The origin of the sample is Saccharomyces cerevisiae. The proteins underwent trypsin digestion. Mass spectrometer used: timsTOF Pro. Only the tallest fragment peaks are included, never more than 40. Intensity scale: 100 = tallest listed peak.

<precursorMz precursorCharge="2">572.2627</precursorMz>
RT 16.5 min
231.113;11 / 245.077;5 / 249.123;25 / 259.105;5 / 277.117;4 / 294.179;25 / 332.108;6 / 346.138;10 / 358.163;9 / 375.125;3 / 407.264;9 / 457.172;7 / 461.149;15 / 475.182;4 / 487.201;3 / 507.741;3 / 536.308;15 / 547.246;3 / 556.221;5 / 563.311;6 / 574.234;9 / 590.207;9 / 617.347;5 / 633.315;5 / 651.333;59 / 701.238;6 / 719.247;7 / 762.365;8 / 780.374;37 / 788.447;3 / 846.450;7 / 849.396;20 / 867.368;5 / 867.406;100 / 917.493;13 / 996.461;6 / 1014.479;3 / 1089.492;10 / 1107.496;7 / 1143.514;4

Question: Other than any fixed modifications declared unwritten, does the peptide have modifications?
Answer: None to report.

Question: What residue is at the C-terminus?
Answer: K = lysine.

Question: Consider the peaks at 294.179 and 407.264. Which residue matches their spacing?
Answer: It works out to 113.085, which fits leucine or isoleucine (L/I) (residue mass 113.084).

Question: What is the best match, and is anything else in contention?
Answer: EFSEDEIFK [very strong, 99%]

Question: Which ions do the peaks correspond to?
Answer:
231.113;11 [?] / 245.077;5 [int(ED)] / 249.123;25 [a(2)] / 259.105;5 [b(2)-H2O] / 277.117;4 [b(2)] / 294.179;25 [y(2)] / 332.108;6 [int(SED)] / 346.138;10 [b(3)-H2O] / 358.163;9 [int(DEI)] / 375.125;3 [?] / 407.264;9 [y(3)] / 457.172;7 [?] / 461.149;15 [int(SEDE)] / 475.182;4 [b(4)-H2O] / 487.201;3 [int(EDEI)] / 507.741;3 [y(8)++] / 536.308;15 [y(4)] / 547.246;3 [?] / 556.221;5 [?] / 563.311;6 [?] / 574.234;9 [?] / 590.207;9 [b(5)-H2O] / 617.347;5 [?] / 633.315;5 [?] / 651.333;59 [y(5)] / 701.238;6 [?] / 719.247;7 [b(6)-H2O] / 762.365;8 [y(6)-H2O] / 780.374;37 [y(6)] / 788.447;3 [?] / 846.450;7 [?] / 849.396;20 [y(7)-H2O] / 867.368;5 [?] / 867.406;100 [y(7)] / 917.493;13 [?] / 996.461;6 [y(8)-H2O] / 1014.479;3 [y(8)] / 1089.492;10 [?] / 1107.496;7 [?] / 1143.514;4 [precursor]